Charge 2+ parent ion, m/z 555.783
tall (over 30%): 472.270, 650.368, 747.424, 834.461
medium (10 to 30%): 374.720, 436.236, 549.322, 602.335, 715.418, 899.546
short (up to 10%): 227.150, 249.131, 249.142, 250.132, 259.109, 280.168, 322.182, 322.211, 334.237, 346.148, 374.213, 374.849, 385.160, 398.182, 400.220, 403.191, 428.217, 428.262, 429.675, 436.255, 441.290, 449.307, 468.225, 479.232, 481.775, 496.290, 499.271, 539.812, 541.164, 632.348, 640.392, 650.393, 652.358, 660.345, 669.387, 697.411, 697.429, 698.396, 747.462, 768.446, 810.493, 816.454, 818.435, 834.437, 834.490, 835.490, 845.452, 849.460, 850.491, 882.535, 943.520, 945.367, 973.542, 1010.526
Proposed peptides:
1) EFSPTINFR (99%)
PTMs: none | Chemical formula: C51H75N13O15 | Explained intensity: 38% | Backbone bonds with an ion: 6 of 8 | Protein: Small ribosomal subunit protein uS19c (rps19, P56808) | Position in protein: 73-81 | Taxon: Arabidopsis thaliana | Specificity: one end was not made by the enzyme | Residues the ladder does not order: E1-F2, F8-R9
Annotation: {"322.182": "y2", "436.236": "y3", "549.322": "y4", "650.368": "y5", "747.424": "y6", "374.213": "y6²⁺", "834.437": "y7", "632.348": "y5-H2O", "816.454": "y7-H2O", "259.109": "b2-H2O", "346.148": "b3-H2O", "249.131": "a2"}

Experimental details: The sample material stems from Arabidopsis thaliana. Sample details: material: seedlings; time: 10 days; extract: anti-GFP immunoprecipitation. Proteins were proteolysed with trypsin. Setup: timsTOF Pro, CID.